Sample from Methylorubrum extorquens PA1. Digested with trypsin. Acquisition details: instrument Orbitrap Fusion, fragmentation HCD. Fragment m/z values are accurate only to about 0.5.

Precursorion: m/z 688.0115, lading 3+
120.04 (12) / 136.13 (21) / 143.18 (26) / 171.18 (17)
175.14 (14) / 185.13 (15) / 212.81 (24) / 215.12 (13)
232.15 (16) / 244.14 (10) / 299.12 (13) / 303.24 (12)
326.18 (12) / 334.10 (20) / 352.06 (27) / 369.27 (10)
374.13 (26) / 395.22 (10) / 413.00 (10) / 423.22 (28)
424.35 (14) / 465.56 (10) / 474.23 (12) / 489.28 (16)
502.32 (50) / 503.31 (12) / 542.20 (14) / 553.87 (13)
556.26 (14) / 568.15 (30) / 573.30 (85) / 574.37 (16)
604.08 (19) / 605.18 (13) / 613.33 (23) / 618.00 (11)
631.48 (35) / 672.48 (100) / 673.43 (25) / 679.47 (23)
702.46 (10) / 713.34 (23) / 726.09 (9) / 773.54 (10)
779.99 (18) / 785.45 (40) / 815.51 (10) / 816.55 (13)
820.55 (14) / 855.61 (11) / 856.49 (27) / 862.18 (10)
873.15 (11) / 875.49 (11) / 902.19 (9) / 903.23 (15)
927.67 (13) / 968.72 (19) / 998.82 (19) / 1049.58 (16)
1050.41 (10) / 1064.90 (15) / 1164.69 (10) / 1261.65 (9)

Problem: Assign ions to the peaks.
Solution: 175.14 y1; 232.15 y2; 303.24 y3; 374.13 y4; 502.32 y5; 573.30 y6; 672.48 y7; 785.45 y8; 856.49 y9; 927.67 y10; 820.55 y17 2+; 352.06 b3; 423.22 b4; 568.15 b11 2+; 604.08 b12 2+; 215.12 y2-NH3; 556.26 y6-NH3; 171.18 b2-H2O; 334.10 b3-H2O; 395.22 a4; 136.13 Y immonium; 503.31 y5 isotope; 574.37 y6 isotope; 673.43 y7 isotope

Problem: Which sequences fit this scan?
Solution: TSYAPASEQEAAAIVAQAAGR
Match confidence: 99%

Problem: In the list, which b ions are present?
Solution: b3, b4, b11 and b12.

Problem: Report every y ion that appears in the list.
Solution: y1, y2, y3, y4, y5, y6, y7, y8, y9, y10 and y17.